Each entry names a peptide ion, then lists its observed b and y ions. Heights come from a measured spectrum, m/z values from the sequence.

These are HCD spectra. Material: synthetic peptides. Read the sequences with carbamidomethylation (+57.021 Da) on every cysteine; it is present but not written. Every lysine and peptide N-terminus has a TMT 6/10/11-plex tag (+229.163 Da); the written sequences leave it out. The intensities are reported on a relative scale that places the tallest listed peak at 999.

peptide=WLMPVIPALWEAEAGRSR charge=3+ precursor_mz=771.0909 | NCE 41
175.119 / 80 y1+ | 273.659 / 80 y5++ | 373.699 / 90 y7++ | 416.250 / 380 b1+ | 418.252 / 20 y3+
438.220 / 20 y8++ | 475.274 / 20 y4+ | 529.334 / 599 b2+ | 531.260 / 50 y9++ | 546.311 / 80 y5+
587.802 / 40 y10++ | 623.320 / 20 y11++ | 660.374 / 999 b3+ | 671.847 / 150 y12++ | 675.353 / 20 y6+
728.389 / 50 y13++ | 746.390 / 90 y7+ | 757.427 / 90 b4+ | 826.449 / 50 y15++ | 856.495 / 430 b5+
875.433 / 60 y8+ | 969.579 / 160 b6+ | 1061.512 / 60 y9+ | 1137.669 / 20 b8+ | 1174.596 / 10 y10+
1245.633 / 20 y11+ | 1342.686 / 90 y12+ | 1651.891 / 10 y15+

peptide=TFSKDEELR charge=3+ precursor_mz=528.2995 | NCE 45
175.119 / 999 y1+ | 288.203 / 959 y2+ | 331.218 / 230 b1+ | 417.246 / 150 y3+ | 461.792 / 130 b4++
478.286 / 150 b2+ | 509.790 / 20 y6++ | 519.305 / 569 b5++ | 546.288 / 450 y4+ | 553.306 / 40 y7++
565.318 / 110 b3+ | 583.827 / 240 b6++ | 626.840 / 50 y8++ | 648.348 / 100 b7++ | 661.315 / 90 y5+
704.890 / 50 b8++ | 1105.605 / 10 y7+

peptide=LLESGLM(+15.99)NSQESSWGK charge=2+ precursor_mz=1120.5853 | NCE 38
343.254 / 999 b1+ | 376.276 / 500 y1+ | 433.297 / 769 y2+ | 456.338 / 579 b2+ | 585.381 / 629 b3+
619.377 / 360 y3+ | 672.413 / 250 b4+ | 706.409 / 270 y4+ | 729.434 / 380 b5+ | 793.441 / 370 y5+
842.518 / 270 b6+ | 922.483 / 150 y6+ | 989.554 / 30 b7+ | 1050.542 / 80 y7+ | 1103.597 / 20 b8+
1137.574 / 100 y8+ | 1251.617 / 70 y9+ | 1447.730 / 20 b11+

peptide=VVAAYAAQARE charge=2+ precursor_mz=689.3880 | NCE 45
148.060 / 170 y1+ | 304.162 / 190 y2+ | 329.239 / 999 b1+ | 375.199 / 160 y3+ | 428.307 / 490 b2+
499.344 / 599 b3+ | 570.381 / 969 b4+ | 645.331 / 130 y6+ | 733.445 / 619 b5+ | 804.482 / 360 b6+
875.519 / 120 b7+ | 879.432 / 130 y8+ | 950.469 / 270 y9+ | 1049.537 / 150 y10+

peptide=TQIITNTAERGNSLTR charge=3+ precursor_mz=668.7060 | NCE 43
175.119 / 819 y1+ | 276.167 / 110 y2+ | 331.218 / 260 b1+ | 389.251 / 60 y3+ | 402.228 / 170 y7++
459.276 / 999 b2+ | 466.749 / 20 y8++ | 476.283 / 80 y4+ | 502.268 / 40 y9++ | 552.791 / 40 y10++
572.361 / 789 b3+ | 590.326 / 50 y5+ | 609.813 / 30 y11++ | 647.347 / 290 y6+ | 660.337 / 60 y12++
679.385 / 30 b10++ | 685.445 / 290 b4+ | 707.896 / 20 b11++ | 716.879 / 70 y13++ | 764.918 / 50 b12++
773.421 / 60 y14++ | 803.448 / 20 y7+ | 808.434 / 90 b13++ | 837.450 / 80 y15++ | 864.976 / 20 b14++
900.535 / 60 b6+